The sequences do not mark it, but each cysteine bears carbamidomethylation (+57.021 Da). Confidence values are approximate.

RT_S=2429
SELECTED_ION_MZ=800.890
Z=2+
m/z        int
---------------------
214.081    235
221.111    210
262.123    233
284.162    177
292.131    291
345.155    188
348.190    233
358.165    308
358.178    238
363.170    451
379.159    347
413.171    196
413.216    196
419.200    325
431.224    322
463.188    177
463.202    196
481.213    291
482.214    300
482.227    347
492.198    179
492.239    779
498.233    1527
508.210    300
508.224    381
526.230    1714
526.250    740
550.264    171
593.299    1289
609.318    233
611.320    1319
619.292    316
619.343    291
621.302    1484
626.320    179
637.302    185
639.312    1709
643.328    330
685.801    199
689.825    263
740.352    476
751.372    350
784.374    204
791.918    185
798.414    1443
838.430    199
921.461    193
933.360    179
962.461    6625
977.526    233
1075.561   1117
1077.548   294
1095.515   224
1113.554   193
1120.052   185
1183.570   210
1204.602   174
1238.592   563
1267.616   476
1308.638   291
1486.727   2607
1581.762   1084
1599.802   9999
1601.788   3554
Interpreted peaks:
619.343	y5
962.461	y8 +PMD
1075.561	y9 +I
1238.592	y10 +Y
292.131	b3 +FGS
363.170	b4 +A
526.230	b5 +Y
639.312	b6 +I
689.825	y12-H2O++
345.155	b4-H2O
508.224	b5-H2O
621.302	b6-H2O
498.233	a5
611.320	a6
348.190	int(AYI)
379.159	int(GSAY)
Top hit: FGSAYIPMDETLTR (90%)
Modifications: none
Molecular formula: C71H109N17O23S
Calculated mass: 1599.7603 Da
Matched intensity: 37%
Source protein: Imidazoleglycerol-phosphate dehydratase (hisB, B8GW12)
Protein positions: 92-105
Precursor neutral mass: 1599.765 Da

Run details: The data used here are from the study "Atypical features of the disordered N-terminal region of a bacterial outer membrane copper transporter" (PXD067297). In terms of species, the sample is from Caulobacter vibrioides NA1000. Sample conditions: strain: NA1000; medium: PYE. Proteolysis was carried out with trypsin. The instrument in this experiment was timsTOF Pro.